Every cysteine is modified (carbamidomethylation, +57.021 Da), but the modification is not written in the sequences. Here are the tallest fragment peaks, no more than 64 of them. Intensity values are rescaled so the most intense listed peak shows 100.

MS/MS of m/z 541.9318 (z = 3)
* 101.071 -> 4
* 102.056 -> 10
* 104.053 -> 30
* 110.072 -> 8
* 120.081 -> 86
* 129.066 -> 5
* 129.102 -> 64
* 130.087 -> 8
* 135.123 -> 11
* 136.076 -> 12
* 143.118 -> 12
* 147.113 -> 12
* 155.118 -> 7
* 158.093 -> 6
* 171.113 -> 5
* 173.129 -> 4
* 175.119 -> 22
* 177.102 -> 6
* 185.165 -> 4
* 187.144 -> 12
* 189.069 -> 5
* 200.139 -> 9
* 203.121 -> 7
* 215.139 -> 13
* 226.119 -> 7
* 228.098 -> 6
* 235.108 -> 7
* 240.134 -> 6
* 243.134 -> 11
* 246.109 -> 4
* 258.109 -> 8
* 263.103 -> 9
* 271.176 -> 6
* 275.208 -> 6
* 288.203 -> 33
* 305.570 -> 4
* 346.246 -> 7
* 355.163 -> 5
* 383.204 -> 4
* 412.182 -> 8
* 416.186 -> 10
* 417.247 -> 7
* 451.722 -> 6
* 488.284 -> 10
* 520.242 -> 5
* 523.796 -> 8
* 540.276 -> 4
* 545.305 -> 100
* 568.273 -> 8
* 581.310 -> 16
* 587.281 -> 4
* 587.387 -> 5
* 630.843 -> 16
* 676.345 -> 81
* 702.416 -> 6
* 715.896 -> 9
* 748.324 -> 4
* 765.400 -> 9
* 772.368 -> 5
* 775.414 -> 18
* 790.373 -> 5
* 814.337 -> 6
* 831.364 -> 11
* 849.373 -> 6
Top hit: FDKEGNGTVMGAELR - 50%; alternatively FDKEGNGTVMGAEIR - 50%
Measured neutral mass: 1622.774 Da
Ion assignments for the first candidate:
internal GA-CO: 101.071
immonium E: 102.056
immonium M: 104.053
immonium F: 120.081
internal GA: 129.066
y1-NH3: 158.093
y1: 175.119
internal MG: 189.069
internal EL-CO: 215.139
a2: 235.108
internal EL: 243.134
internal GAE: 258.109
b2: 263.103
y2-NH3: 271.176
y2: 288.203
b8-H2O^2: 416.186
y3: 417.247
y4: 488.284
b4: 520.242
y5: 545.305
y6: 676.345
b7: 748.324
y7: 775.414
b8-H2O: 831.364
b8: 849.373

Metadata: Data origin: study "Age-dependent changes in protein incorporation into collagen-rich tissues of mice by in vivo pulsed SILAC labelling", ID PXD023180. Organism(s): Mus musculus. For digestion, trypsin was used. For these spectra the fragmentation method was HCD.